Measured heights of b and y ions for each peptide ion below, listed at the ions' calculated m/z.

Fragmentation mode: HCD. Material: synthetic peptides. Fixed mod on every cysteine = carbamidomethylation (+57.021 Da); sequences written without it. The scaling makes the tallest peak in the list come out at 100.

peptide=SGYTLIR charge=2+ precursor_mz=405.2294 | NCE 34
(145.061,9) b2+
(175.119,100) y1+
(288.203,16) y2+
(401.287,28) y3+
(502.335,51) y4+
(665.398,13) y5+
(722.420,13) y6+

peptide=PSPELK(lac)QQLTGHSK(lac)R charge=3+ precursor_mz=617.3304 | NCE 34
(175.119,48) y1+
(185.092,53) b2+
(300.167,13) y4++
(328.677,7) y5++
(362.697,9) b6++
(375.235,10) y2+
(379.201,10) y6++
(411.187,8) b4+
(435.743,5) y7++
(462.267,42) y3+
(490.756,4) b8++
(499.773,4) y8++
(524.271,9) b5+
(563.802,8) y9++
(599.326,23) y4+
(656.347,65) y5+
(663.860,30) y10++
(720.402,36) y11++
(724.388,11) b6+
(757.395,100) y6+
(784.923,18) y12++
(833.450,80) y13++
(870.479,46) y7+
(876.966,15) y14++
(980.505,9) b8+
(998.538,38) y8+
(1126.596,50) y9+
(1326.712,18) y10+
(1439.797,10) y11+

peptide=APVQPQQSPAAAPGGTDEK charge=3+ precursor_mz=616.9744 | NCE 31
(147.113,10) y1+
(169.097,26) b2+
(268.166,3) b3+
(276.155,14) y2+
(352.167,32) y7++
(387.685,3) y8++
(391.182,4) y3+
(396.224,28) b4+
(423.204,3) y9++
(492.230,3) y4+
(493.277,2) b5+
(507.249,9) y11++
(549.251,5) y5+
(550.765,1) y12++
(606.273,16) y6+
(621.336,13) b6+
(703.326,100) y7+
(749.394,14) b7+
(774.363,17) y8+
(836.426,21) b8+
(845.400,16) y9+
(916.437,6) y10+
(1004.516,5) b10+
(1013.490,14) y11+
(1075.553,3) b11+
(1100.522,1) y12+
(1146.590,1) b12+

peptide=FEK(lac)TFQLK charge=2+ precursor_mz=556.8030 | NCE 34
(147.113,41) y1+
(260.197,32) y2+
(277.118,27) b2+
(363.179,2) b5++
(388.255,19) y3+
(418.747,8) y6++
(477.234,22) b3+
(535.324,42) y4+
(578.282,6) b4+
(636.372,82) y5+
(836.488,100) y6+
(853.409,3) b6+
(965.530,42) y7+

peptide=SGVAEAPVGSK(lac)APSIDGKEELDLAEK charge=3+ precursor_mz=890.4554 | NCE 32
(147.113,32) y1+
(244.129,71) b3+
(276.155,19) y2+
(315.166,60) b4+
(347.193,16) y3+
(444.209,33) b5+
(460.277,17) y4+
(515.246,44) b6+
(537.787,1) y9++
(566.298,11) y10++
(575.304,18) y5+
(612.299,3) b7+
(623.812,7) y11++
(688.388,6) y6+
(711.367,2) b8+
(768.389,8) b9+
(772.396,21) y14++
(798.399,1) b17++
(807.915,9) y15++
(817.430,7) y7+
(855.421,2) b10+
(862.447,5) b18++
(926.968,2) b19++
(946.473,14) y8+
(951.489,5) y17++
(980.000,61) y18++
(1029.534,20) y19++
(1078.060,100) y20++
(1113.579,21) y21++
(1131.589,10) y10+
(1178.100,10) y22++
(1197.605,5) b24++
(1213.619,4) y23++
(1246.616,12) y11+
(1291.663,4) y25++
(1359.700,2) y12+
(1543.785,52) y14+
(1614.822,16) y15+
(1901.970,5) y17+

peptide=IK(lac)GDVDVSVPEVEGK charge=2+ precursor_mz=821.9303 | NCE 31
(147.113,15) y1+
(204.134,16) y2+
(314.207,40) b2+
(333.177,9) y3+
(371.229,10) b3+
(400.213,1) b7++
(432.245,7) y4+
(443.729,2) b8++
(486.256,8) b4+
(561.288,1) y5+
(579.306,1) y11++
(585.324,1) b5+
(658.341,100) y6+
(700.351,6) b6+
(757.409,8) y7+
(765.388,1) y14++
(799.420,4) b7+
(844.441,25) y8+
(886.452,3) b8+
(943.509,8) y9+
(985.520,1) b9+
(1058.536,15) y10+
(1157.605,7) y11+
(1272.632,2) y12+
(1329.653,28) y13+
(1529.769,1) y14+

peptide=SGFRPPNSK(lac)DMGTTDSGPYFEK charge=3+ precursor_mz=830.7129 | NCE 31
(145.061,16) b2+
(147.113,100) y1+
(276.155,29) y2+
(292.129,5) b3+
(342.174,11) y5++
(414.200,27) y7++
(422.209,4) b8++
(448.230,74) b4+
(522.267,43) b9++
(579.781,40) b10++
(586.287,3) y4+
(642.336,6) b6+
(673.812,22) b12++
(740.361,67) y6+
(756.379,52) b7+
(824.364,4) y14++
(827.393,15) y7+
(843.411,20) b8+
(867.880,17) y15++
(942.420,54) y8+
(1021.954,6) y18++
(1043.468,55) y9+
(1144.516,2) y10+
(1158.554,43) b10+
(1201.537,30) y11+
(1346.616,4) b12+
(1447.605,11) y13+
(1548.711,7) b14+